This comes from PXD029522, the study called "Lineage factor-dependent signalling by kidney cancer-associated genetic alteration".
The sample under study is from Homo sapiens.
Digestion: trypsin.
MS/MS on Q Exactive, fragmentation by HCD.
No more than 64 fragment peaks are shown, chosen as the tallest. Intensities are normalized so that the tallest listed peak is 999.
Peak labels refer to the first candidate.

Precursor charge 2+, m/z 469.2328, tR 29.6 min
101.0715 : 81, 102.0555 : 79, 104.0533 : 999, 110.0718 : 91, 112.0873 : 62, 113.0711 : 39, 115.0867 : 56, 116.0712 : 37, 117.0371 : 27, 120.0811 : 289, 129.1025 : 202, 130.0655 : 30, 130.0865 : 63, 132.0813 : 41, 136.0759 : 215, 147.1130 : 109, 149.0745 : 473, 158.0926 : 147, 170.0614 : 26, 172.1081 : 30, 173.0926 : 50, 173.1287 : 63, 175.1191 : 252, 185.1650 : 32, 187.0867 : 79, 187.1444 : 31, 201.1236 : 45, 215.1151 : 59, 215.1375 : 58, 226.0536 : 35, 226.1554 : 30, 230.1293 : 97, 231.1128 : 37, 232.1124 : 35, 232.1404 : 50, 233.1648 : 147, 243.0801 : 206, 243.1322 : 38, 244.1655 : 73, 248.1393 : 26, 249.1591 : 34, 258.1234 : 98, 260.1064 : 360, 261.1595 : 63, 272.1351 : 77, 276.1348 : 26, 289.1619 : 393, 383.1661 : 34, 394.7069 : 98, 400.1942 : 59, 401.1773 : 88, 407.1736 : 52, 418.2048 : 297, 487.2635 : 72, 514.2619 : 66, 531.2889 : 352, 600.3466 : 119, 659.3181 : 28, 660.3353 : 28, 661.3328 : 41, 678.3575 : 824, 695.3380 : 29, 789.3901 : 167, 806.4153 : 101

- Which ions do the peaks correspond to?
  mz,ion
175.1191,y1 +R
232.1404,y2 +G
289.1619,y3 +G
418.2048,y4 +E
531.2889,y5 +I
678.3575,y6 +F
806.4153,y7 +Q
260.1064,b2 +MQ
407.1736,b3 +F
158.0926,y1-NH3
215.1151,y2-NH3
272.1351,y3-NH3
400.1942,y4-H2O
401.1773,y4-NH3
514.2619,y5-NH3
661.3328,y6-NH3
789.3901,y7-NH3
394.7069,y7-H2O^2+
243.0801,b2-NH3
232.1124,a2
215.1375,internal IE-CO
233.1648,internal FI-CO
243.1322,internal IE
248.1393,internal QF-CO
261.1595,internal FI
276.1348,internal QF
101.0715,imm. Q
102.0555,imm. E
104.0533,imm. M
112.0873,imm. R-NH3
120.0811,imm. F

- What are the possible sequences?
  MQFIEGGR
Est. probability: 99%

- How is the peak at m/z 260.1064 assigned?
  The peak at m/z 260.1064 is b2: the first 2 residues (MQ), charge 1+.